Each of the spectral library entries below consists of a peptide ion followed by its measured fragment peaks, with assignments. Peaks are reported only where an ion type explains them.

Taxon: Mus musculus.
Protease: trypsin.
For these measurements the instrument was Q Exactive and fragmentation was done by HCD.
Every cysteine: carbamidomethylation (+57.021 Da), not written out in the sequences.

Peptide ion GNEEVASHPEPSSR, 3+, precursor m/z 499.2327
110.072	40	imm H
112.088	6	imm R-NH3
155.045	25	b(2)-NH3
158.092	3	y(1)-NH3
172.072	23	b(2)
175.119	25	y(1)
185.092	10	internal PS
197.104	6	internal SH-CO
225.099	17	internal SH
241.082	7	internal EE-H2O
259.094	6	internal EE
278.126	6	internal ASH-H2O
283.102	4	b(3)-H2O
284.088	15	b(3)-NH3
296.136	8	internal ASH
301.114	6	b(3)
336.669	6	y(6)^2
405.198	13	y(7)^2
413.130	6	b(4)-NH3
446.236	28	y(4)
448.717	8	y(8)^2
484.235	29	y(9)^2
533.768	23	y(10)^2
575.280	3	y(5)
589.284	6	y(11)-H2O^2
598.290	7	y(11)^2
598.786	7	y(11)^2+i
653.804	6	y(12)-H2O^2
654.316	7	y(6)-H2O
662.810	12	y(12)^2
672.331	100	y(6)
809.392	9	y(7)
896.422	4	y(8)
967.461	3	y(9)
Estimated confidence: 99%

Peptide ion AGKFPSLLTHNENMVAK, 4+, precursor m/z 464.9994
129.103	100	y(1)-H2O
130.087	25	y(1)-NH3
147.113	45	y(1)
201.124	13	y(2)-NH3
218.151	43	y(2)
257.161	20	b(3)
317.220	14	y(3)
333.193	13	internal GKF
386.218	15	b(4)-H2O
404.230	64	b(4)
471.728	48	y(8)^2
522.252	35	y(9)^2
560.320	11	a(6)
570.303	21	b(6)-H2O
578.797	28	y(10)^2
588.312	26	b(6)
635.337	11	y(11)^2
691.346	11	y(6)
727.385	19	y(13)^2
805.390	46	y(7)
942.447	18	y(8)
1043.502	15	y(9)
Estimated confidence: 99%

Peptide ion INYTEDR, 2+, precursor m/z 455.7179
74.061	1	imm T
84.045	4	imm E-H2O
86.097	100	imm L/I
87.056	3	imm N
102.055	4	imm E
136.076	6	imm Y
158.092	1	y(1)-NH3
175.119	15	y(1)
200.139	4	a(2)
211.108	8	b(2)-NH3
228.135	16	b(2)
290.145	6	y(2)
419.188	7	y(3)
520.235	12	y(4)
683.300	25	y(5)
780.314	6	y(6)-NH3
797.341	16	y(6)
Estimated confidence: 99%

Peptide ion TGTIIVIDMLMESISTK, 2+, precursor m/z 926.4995
159.077	6	b(2)
215.139	9	internal TI
242.114	50	b(3)-H2O
260.125	36	b(3)
335.192	21	y(3)
355.199	56	b(4)-H2O
373.209	18	b(4)
468.284	12	b(5)-H2O
535.309	13	y(5)
567.359	15	b(6)-H2O
585.362	15	b(6)
664.361	12	y(6)
1039.522	15	y(9)
1154.542	45	y(10)
1267.628	100	y(11)
1366.705	86	y(12)
1479.786	49	y(13)
Estimated confidence: 99%

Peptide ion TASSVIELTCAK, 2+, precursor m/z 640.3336
129.102	14	y(1)-H2O
145.097	90	a(2)
147.113	10	y(1)
159.113	3	internal SV-CO
173.092	75	b(2)
175.071	3	internal SS
185.165	3	internal VI-CO
187.108	3	internal SV
201.124	2	y(2)-NH3
213.159	3	internal VI
215.140	8	internal LT
218.150	4	y(2)
242.113	17	b(3)-H2O
243.133	13	internal IE
256.129	19	internal SSV-H2O
260.123	14	b(3)
274.141	4	internal SSV
329.145	26	b(4)-H2O
347.155	3	b(4)
378.180	24	y(3)
387.224	3	internal SSVI
418.228	7	a(5)
428.213	20	b(5)-H2O
446.221	3	b(5)
457.265	3	internal IELT
479.229	41	y(4)
592.313	28	y(5)
670.333	3	b(7)-H2O
703.341	9	y(6)-H2O
721.352	58	y(6)
816.420	3	y(7)-H2O
834.438	100	y(7)
933.506	19	y(8)
1020.542	19	y(9)
1089.553	3	y(10)-H2O
1107.571	40	y(10)
Estimated confidence: 99%